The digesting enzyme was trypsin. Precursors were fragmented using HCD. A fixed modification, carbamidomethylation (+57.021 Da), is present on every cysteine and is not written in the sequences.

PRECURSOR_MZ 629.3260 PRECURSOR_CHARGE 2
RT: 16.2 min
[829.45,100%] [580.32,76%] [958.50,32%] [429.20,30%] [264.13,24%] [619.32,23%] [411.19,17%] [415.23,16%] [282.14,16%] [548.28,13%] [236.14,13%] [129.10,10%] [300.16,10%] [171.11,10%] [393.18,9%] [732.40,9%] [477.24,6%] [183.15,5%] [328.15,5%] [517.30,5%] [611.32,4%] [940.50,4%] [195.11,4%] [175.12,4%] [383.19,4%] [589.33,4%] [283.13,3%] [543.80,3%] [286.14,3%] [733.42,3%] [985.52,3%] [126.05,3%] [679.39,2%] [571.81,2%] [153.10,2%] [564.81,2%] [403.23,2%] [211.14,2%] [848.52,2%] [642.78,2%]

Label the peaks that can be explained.
829.45 is y(8) | 958.50 is y(9) | 429.20 is b(3) | 619.32 is y(6) | 411.19 is b(3)-H2O | 415.23 is y(8)++ | 282.14 is b(2)-H2O | 548.28 is y(5) | 300.16 is b(2) | 732.40 is y(7) | 477.24 is y(4) | 183.15 is PI-CO internal | 175.12 is y(1) | 283.13 is b(2)-NH3 | 543.80 is y(10)++ | 211.14 is PI internal

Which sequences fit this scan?
[+42.0106]-EKEPIAASTNR
Est. probability: 0.99